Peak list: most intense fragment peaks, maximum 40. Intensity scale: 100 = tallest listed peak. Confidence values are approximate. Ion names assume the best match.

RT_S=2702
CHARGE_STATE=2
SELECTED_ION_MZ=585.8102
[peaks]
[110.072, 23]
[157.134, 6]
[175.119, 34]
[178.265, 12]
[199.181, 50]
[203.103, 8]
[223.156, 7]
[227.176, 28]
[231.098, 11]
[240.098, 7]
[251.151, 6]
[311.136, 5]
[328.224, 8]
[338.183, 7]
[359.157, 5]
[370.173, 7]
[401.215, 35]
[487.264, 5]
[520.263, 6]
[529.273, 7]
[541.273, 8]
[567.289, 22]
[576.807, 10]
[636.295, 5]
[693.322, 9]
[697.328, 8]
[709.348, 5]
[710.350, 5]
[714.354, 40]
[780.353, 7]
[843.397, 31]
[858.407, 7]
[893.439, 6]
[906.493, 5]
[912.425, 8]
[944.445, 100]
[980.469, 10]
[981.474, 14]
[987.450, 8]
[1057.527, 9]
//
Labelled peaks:
- 175.119: y1
- 199.181: a2
- 203.103: internal TE-CO
- 227.176: b2
- 231.098: internal TE
- 328.224: b3
- 359.157: internal TEQ
- 401.215: y3
- 520.263: y9-H2O++
- 529.273: y4
- 576.807: p-H2O++
- 697.328: y6-NH3
- 714.354: y6
- 843.397: y7
- 944.445: y8
- 1057.527: y9
Possible sequences:
1) LLTEQGQPER (98%)
Elemental formula: C49H83N15O18
Monoisotopic mass: 1169.6041 Da
Mass error: +1.5 ppm
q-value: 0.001
Protein's organism: Rhizobium etli
Observed mass: 1169.606 Da
Order not shown by the fragments: Q5-G6, P8-E9

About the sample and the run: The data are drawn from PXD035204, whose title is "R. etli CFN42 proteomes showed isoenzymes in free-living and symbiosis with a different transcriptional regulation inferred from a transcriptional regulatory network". Source species: Rhizobium etli CFN 42. The sample: strain: CFN42; material: free-living cells; setting: free-living culture; time: 6 h growth; medium: minimal medium with ammonium chloride and succinate. Protease used: trypsin. Data were collected with HCD fragmentation on LTQ.